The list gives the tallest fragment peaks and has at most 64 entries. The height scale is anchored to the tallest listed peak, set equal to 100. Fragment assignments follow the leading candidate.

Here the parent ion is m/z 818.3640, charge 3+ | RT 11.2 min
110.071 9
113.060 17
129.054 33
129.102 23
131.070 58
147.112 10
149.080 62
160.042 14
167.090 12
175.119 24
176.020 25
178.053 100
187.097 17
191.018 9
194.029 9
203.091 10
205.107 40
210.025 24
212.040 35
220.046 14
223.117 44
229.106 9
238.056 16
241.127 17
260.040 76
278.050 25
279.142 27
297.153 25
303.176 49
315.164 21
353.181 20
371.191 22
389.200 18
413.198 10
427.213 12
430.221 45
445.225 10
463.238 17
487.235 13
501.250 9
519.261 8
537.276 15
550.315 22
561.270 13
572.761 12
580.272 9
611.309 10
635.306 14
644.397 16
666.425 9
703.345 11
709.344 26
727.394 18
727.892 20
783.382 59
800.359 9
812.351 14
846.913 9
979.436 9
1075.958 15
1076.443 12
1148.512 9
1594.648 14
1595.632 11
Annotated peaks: 175.12 -> y1 | 303.18 -> y2 | 430.22 -> y7++ | 580.27 -> y10++ | 979.44 -> b8 | 1594.65 -> b14 | 1075.96 -> b19++ | 812.35 -> precursor-H2O+++
Leading candidate: ETFREGC[Carbamidomethyl]VGEEGQDSRSPEQR [good]
Modified residues: carbamidomethylation on C7
Elemental formula: C97H153N33O40S
Theoretical neutral mass: 2452.0673 Da
Precursor mass error: +1.2 ppm
Share of listed intensity explained: 13%
Protein: Ciliary microtubule inner protein 4 (Cimip4, Q9D9J2)
Location: 99-119
Taxon: Mus musculus
Observed mass: 2452.070 Da
Order not shown by the fragments: E1-V8, G9-E11, G12-D14, S15-E19

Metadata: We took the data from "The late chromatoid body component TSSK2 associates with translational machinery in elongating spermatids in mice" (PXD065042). The sample was sourced from Mus musculus. The sample: strain: C57BL/6; material: testis lysate; treatment: anti-TSSK2 immunoprecipitation; extract: co-immunoprecipitation on Protein G beads. Enzyme: trypsin. Precursors were fragmented using HCD; instrument: Q Exactive HF.